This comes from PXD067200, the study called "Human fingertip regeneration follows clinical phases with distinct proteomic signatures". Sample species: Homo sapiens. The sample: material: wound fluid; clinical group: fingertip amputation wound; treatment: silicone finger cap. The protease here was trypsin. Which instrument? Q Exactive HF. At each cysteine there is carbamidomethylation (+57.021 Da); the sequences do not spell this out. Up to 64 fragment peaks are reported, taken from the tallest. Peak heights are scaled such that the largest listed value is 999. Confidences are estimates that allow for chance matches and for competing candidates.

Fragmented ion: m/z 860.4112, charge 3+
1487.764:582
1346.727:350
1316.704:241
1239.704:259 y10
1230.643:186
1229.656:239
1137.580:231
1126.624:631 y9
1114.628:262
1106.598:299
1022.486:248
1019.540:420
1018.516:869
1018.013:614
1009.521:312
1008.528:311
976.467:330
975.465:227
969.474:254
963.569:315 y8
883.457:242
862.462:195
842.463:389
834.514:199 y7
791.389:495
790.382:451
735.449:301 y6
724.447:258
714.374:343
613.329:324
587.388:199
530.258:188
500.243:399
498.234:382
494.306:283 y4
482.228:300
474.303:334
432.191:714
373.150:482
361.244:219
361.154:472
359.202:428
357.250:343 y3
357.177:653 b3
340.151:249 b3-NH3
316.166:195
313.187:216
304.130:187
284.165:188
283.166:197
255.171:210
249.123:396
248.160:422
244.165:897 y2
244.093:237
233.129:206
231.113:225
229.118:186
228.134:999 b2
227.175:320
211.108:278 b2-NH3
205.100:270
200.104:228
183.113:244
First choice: LNEWTSADM(ox)M(ox)ELYEVQLHLPK
Estimated confidence: near certain
Formula: C114H175N27O37S2 | Monoisotopic mass: 2578.2084 Da | Precursor mass error: +1.3 ppm | Bond coverage: 10 of 20 | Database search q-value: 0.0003